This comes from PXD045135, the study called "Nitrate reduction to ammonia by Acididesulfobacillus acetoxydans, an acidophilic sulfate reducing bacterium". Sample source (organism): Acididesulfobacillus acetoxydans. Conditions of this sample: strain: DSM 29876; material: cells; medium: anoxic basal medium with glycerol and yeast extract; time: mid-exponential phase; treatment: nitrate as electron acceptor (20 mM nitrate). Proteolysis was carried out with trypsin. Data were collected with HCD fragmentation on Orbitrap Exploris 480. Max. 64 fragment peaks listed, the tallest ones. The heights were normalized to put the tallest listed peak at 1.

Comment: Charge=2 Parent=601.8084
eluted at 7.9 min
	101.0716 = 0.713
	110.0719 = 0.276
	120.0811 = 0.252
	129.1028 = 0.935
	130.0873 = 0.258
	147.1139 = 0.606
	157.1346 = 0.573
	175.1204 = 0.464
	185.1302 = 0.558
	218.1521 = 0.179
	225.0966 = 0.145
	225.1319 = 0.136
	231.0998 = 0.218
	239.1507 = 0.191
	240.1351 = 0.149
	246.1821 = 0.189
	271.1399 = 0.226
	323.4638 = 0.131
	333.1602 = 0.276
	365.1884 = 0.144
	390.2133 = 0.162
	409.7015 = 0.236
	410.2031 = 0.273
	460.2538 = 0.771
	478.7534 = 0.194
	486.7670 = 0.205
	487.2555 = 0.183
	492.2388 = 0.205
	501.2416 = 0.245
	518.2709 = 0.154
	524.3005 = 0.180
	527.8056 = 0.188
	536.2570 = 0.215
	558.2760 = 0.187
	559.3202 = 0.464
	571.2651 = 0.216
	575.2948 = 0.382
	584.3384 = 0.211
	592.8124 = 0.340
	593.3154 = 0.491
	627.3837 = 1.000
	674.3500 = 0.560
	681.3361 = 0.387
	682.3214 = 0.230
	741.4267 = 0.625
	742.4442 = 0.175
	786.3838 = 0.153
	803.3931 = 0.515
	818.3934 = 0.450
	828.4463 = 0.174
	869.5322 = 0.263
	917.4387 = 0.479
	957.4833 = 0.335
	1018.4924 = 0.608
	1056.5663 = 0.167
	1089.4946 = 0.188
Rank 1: LATNEDVGNAAK, 99%
Modifications: none
Formula: C49H83N15O20
Calculated monoisotopic mass: 1201.5939 Da
Error: +7.0 ppm
Matched intensity: 44%
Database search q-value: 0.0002
Organism: Acididesulfobacillus acetoxydans
Neutral mass: 1201.602 Da
Peak identities:
129.1028  y1-H2O
130.0873  y1-NH3
147.1139  y1
157.1346  a2
185.1302  b2
218.1521  y2
271.1399  internal VGN
460.2538  y5
501.2416  y10-NH3++
536.2570  y11-H2O++
559.3202  y6
592.8124  p-H2O++
593.3154  p-H2O++ isotope
674.3500  y7
803.3931  y8
917.4387  y9
1018.4924  y10
Probable second peptide in the scan: FGQKNPGVQVK (2+, m/z 601.34): y2 246.1821, b3 333.1602, b5 575.2948, y6 627.3837, y7 741.4267, b8 828.4463, y8 869.5322